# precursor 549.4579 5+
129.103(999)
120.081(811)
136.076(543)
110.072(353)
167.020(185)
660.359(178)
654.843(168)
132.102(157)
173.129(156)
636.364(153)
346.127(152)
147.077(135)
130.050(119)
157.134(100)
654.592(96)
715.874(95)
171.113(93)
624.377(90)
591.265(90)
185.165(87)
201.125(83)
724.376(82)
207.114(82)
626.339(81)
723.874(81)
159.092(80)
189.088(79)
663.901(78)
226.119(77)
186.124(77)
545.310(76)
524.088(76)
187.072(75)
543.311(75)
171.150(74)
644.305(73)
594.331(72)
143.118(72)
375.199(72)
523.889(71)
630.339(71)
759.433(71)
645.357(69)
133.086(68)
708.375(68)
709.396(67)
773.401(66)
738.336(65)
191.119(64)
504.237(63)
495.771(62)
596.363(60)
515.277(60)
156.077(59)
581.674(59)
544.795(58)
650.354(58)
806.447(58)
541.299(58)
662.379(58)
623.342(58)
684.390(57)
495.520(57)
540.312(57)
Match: KRAFVHWYVGEGMEEGEFSEARE [high]
Calculated monoisotopic mass: 2742.2496 Da
Error: +1.3 ppm
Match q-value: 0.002
Precursor neutral mass: 2742.253 Da
Marked peaks:
  110.072 imm(H)
  120.081 imm(F)
  130.050 y1-H2O
  136.076 imm(Y)
  159.092 imm(W)
  375.199 y3
  504.237 y4
  544.795 b8^2
  591.265 y5
  594.331 b9^2
  715.874 b12^2
  738.336 y6

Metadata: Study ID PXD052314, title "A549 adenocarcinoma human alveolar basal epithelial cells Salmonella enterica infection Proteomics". The study covers Escherichia coli and Homo sapiens. Sample conditions: strain: A549; material: cells. There was no protease digestion in this experiment. Precursors were fragmented using HCD; instrument: Orbitrap Exploris 480.